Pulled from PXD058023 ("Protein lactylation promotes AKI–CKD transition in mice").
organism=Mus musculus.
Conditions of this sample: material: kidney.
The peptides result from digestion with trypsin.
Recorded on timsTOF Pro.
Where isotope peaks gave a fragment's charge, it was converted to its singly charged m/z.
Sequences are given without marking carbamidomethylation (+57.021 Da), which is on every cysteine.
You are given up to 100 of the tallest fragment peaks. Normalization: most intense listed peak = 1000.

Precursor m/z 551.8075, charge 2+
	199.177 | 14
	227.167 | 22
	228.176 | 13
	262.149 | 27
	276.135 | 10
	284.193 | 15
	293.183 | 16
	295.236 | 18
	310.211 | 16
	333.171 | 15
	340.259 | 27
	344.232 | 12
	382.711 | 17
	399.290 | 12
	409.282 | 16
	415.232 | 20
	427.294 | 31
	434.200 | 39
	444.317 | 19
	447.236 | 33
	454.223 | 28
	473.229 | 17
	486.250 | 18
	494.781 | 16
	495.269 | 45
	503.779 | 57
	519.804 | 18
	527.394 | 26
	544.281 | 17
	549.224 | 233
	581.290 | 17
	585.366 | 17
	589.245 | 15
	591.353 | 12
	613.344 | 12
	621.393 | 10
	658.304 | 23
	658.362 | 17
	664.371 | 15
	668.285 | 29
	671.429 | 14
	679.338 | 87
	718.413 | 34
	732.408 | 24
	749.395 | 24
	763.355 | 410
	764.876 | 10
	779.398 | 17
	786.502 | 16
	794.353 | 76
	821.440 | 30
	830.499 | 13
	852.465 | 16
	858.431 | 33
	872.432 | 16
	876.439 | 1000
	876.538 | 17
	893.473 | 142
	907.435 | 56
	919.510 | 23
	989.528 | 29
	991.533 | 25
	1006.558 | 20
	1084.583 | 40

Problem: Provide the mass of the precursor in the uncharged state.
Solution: 1101.600 Da, found by subtracting 1.00728 from the m/z and multiplying the difference by 2.

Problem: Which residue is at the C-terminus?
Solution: Arginine (R).

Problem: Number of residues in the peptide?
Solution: 9 amino acid residues.

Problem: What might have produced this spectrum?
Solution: LIIK[hydroxyisobutyryl]DGDSR
Conf.: good

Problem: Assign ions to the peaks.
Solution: a2 at 199.177, y2 at 262.149, b3 at 340.259, y4 at 434.200, y8++ at 495.269, y5 at 549.224, y6 at 763.355, y7-H2O at 858.431, y7 at 876.439, y8 at 989.528

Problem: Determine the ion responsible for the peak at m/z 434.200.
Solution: m/z 434.200 is identified as y4, representing the last 4 residues (GDSR), charge 1+.

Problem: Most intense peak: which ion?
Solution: m/z 876.439, ion y7, the last 7 residues (IKDGDSR), charge 1+.